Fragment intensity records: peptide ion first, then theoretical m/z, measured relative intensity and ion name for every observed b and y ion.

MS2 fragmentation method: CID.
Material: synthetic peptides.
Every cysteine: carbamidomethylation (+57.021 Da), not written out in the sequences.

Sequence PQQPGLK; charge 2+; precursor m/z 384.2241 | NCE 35
147.113; 6 "y1"
207.639; 1 "y4²⁺"
226.119; 14 "b2"
260.197; 1 "y2"
317.218; 2 "y3"
335.698; 100 "y6²⁺"
354.177; 31 "b3"
414.271; 13 "y4"
451.230; 3 "b4"
508.251; 2 "b5"
542.330; 12 "y5"
621.336; 7 "b6"
670.388; 13 "y6"

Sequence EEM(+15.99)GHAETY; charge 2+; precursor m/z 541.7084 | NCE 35
182.081; 69 "y1"
259.092; 6 "b2"
283.129; 100 "y2"
336.126; 1 "b6²⁺"
339.148; 1 "y6²⁺"
400.648; 4 "b7²⁺"
406.128; 3 "b3"
412.171; 18 "y3"
451.171; 58 "b8²⁺"
463.149; 1 "b4"
477.187; 3 "y8²⁺"
483.209; 6 "y4"
600.208; 4 "b5"
620.267; 1 "y5"
671.245; 7 "b6"
677.289; 18 "y6"
800.288; 36 "b7"
824.324; 13 "y7"
901.336; 36 "b8"
953.367; 1 "y8"

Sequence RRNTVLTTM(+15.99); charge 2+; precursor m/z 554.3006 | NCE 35
166.053; 14 "y1"
264.654; 2 "b4²⁺"
267.101; 20 "y2"
313.210; 18 "b2"
314.188; 8 "b5²⁺"
368.149; 10 "y3"
370.730; 20 "b6²⁺"
421.254; 23 "b7²⁺"
427.252; 13 "b3"
471.778; 99 "b8²⁺"
476.250; 1 "y8²⁺"
481.233; 100 "y4"
528.300; 18 "b4"
580.301; 9 "y5"
627.369; 8 "b5"
681.349; 5 "y6"
740.453; 5 "b6"
795.392; 4 "y7"
841.500; 1 "b7"
942.548; 13 "b8"
951.493; 2 "y8"

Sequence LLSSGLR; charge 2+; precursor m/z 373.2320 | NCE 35
175.119; 1 "y1"
227.175; 44 "b2"
260.148; 1 "y5²⁺"
288.203; 1 "y2"
314.207; 4 "b3"
316.690; 1 "y6²⁺"
345.224; 6 "y3"
401.239; 1 "b4"
432.257; 6 "y4"
458.261; 1 "b5"
519.289; 100 "y5"
571.345; 1 "b6"
632.373; 4 "y6"

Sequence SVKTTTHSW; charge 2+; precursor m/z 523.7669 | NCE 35
187.108; 7 "b2"
205.097; 9 "y1"
265.622; 1 "y4²⁺"
292.129; 35 "y2"
309.676; 1 "b6²⁺"
315.203; 4 "b3"
316.145; 1 "y5²⁺"
378.206; 10 "b7²⁺"
416.250; 8 "b4"
421.722; 87 "b8²⁺"
429.188; 8 "y3"
430.717; 100 "y7²⁺"
480.251; 4 "y8²⁺"
517.298; 3 "b5"
530.236; 2 "y4"
618.346; 5 "b6"
631.283; 13 "y5"
732.331; 46 "y6"
755.405; 37 "b7"
842.437; 14 "b8"
860.426; 32 "y7"
959.495; 1 "y8"

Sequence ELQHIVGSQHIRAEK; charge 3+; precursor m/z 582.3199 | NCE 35
174.100; 1 "y3²⁺"
243.134; 2 "b2"
252.150; 8 "y4²⁺"
276.155; 4 "y2"
311.171; 1 "b5²⁺"
347.193; 3 "y3"
360.706; 1 "b6²⁺"
371.193; 3 "b3"
377.222; 10 "y6²⁺"
389.216; 1 "b7²⁺"
432.732; 3 "b8²⁺"
441.251; 2 "y7²⁺"
503.294; 16 "y4"
508.251; 7 "b4"
513.278; 44 "y9²⁺"
562.812; 83 "y10²⁺"
616.378; 17 "y5"
619.354; 66 "y11²⁺"
621.336; 8 "b5"
687.884; 100 "y12²⁺"
699.884; 4 "b12²⁺"
720.404; 5 "b6"
735.402; 8 "b13²⁺"
751.913; 34 "y13²⁺"
753.437; 15 "y6"
777.425; 5 "b7"
799.924; 70 "b14²⁺"
864.457; 1 "b8"
881.495; 1 "y7"
968.527; 1 "y8"
992.516; 2 "b9"
1025.549; 2 "y9"
1124.617; 3 "y10"
1129.575; 1 "b10"
1237.701; 1 "y11"
1242.659; 1 "b11"

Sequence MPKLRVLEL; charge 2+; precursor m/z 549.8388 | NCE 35
229.101; 2 "b2"
261.145; 2 "y2"
313.694; 1 "b5²⁺"
315.203; 1 "y5²⁺"
357.195; 2 "b3"
363.228; 1 "b6²⁺"
374.229; 1 "y3"
419.770; 6 "b7²⁺"
435.792; 51 "y7²⁺"
470.280; 11 "b4"
473.297; 1 "y4"
484.292; 100 "b8²⁺"
484.319; 100 "y8²⁺"
626.381; 2 "b5"
629.398; 6 "y5"
725.449; 2 "b6"
742.482; 14 "y6"
838.533; 8 "b7"
870.577; 10 "y7"
967.576; 13 "b8"
967.630; 13 "y8"

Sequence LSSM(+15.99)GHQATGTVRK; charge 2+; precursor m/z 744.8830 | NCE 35
288.155; 2 "b3"
303.214; 5 "y2"
402.282; 8 "y3"
435.191; 14 "b4"
499.281; 3 "y9²⁺"
560.352; 14 "y5"
601.309; 22 "y11²⁺"
629.271; 28 "b6"
644.825; 34 "y12²⁺"
661.399; 48 "y6"
671.830; 100 "b13²⁺"
688.341; 32 "y13²⁺"
732.436; 66 "y7"
757.330; 17 "b7"
828.367; 29 "b8"
860.495; 32 "y8"
929.415; 14 "b9"
986.436; 14 "b10"
997.554; 17 "y9"
1054.575; 32 "y10"
1087.484; 9 "b11"
1186.552; 13 "b12"
1342.653; 3 "b13"

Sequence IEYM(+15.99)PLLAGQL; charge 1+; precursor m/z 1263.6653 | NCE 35
388.219; 1 "y4"
501.303; 4 "y5"
553.233; 6 "b4"
614.387; 1 "y6"
650.285; 3 "b5"
711.440; 67 "y7"
763.370; 28 "b6"
858.475; 16 "y8"
876.454; 57 "b7"
947.491; 100 "b8"
1004.512; 30 "b9"
1021.539; 31 "y9"
1132.571; 84 "b10"

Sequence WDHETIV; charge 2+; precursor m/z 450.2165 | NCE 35
231.170; 11 "y2"
302.114; 2 "b2"
332.218; 2 "y3"
335.135; 2 "b5²⁺"
357.177; 1 "y6²⁺"
391.677; 62 "b6²⁺"
439.172; 7 "b3"
461.261; 1 "y4"
568.215; 11 "b4"
598.320; 4 "y5"
669.263; 21 "b5"
713.346; 11 "y6"
782.347; 100 "b6"

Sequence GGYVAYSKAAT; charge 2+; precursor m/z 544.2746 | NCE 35
191.103; 5 "y2"
262.140; 2 "y3"
278.114; 9 "b3"
377.182; 21 "b4"
390.235; 12 "y4"
405.721; 1 "y8²⁺"
413.708; 1 "b8²⁺"
448.219; 37 "b5"
449.227; 14 "b9²⁺"
477.267; 20 "y5"
484.745; 100 "b10²⁺"
487.253; 3 "y9²⁺"
515.764; 1 "y10²⁺"
611.282; 19 "b6"
640.330; 43 "y6"
698.314; 12 "b7"
711.367; 42 "y7"
810.436; 8 "y8"
826.409; 9 "b8"
897.446; 28 "b9"
968.484; 90 "b10"